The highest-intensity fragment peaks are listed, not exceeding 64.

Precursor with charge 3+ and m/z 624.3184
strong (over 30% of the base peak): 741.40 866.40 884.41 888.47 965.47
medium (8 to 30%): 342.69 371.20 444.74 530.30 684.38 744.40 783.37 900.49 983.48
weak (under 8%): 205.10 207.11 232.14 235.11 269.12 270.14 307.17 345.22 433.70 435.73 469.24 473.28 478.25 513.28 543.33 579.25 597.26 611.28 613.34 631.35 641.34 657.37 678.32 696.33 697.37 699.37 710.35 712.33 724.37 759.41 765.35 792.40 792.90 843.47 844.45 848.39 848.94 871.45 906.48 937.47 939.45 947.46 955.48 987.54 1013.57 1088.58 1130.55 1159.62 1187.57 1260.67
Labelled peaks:
205.10 → FG internal
232.14 → y2
269.12 → T[Dehydrated]GQ internal
270.14 → b3-H2O
307.17 → y6 2+
342.69 → y7 2+
345.22 → y3
371.20 → y8 2+
433.70 → b9-H2O 2+
435.73 → y9-H2O 2+
444.74 → y9 2+
473.28 → y4
513.28 → y5-NH3
530.30 → y5
611.28 → b6
613.34 → y6
684.38 → y7
699.37 → y14 2+
712.33 → b7
724.37 → y8-NH3
741.40 → y8
765.35 → b8-H2O
783.37 → b8
792.40 → y16 2+
792.90 → y16 2+ isotope
848.94 → y17 2+
866.40 → b9-H2O
871.45 → y9-NH3
884.41 → b9
888.47 → y9
955.48 → a10
965.47 → b10-H2O
983.48 → b10
987.54 → y10
1088.58 → y11
1130.55 → b11
1159.62 → y12
1187.57 → b12
1260.67 → y13
Proposed peptide: SSLGEHTATVFGAT[Dehydrated]GQLGR - highly likely
Molecular formula: C80H127N25O27; Monoisotopic mass: 1869.9333 Da; Backbone bonds with an ion: 15 of 18; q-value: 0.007; From protein: NADH dehydrogenase (Ubiquinone)-like protein (CTHT_0048740, G0SB35); Residues: 46-64; Measured neutral mass: 1869.933 Da; Order taken from the database: G4-E5, G18-R19

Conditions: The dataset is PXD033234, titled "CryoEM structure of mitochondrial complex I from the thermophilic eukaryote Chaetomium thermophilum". Origin (species): Thermochaetoides thermophila. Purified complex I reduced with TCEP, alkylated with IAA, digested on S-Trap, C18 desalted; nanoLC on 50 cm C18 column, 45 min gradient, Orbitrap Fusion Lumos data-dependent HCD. Experimental condition: material: purified mitochondrial complex I. The protease here was trypsin. Spectra were acquired by HCD fragmentation; the instrument was Orbitrap Fusion Lumos.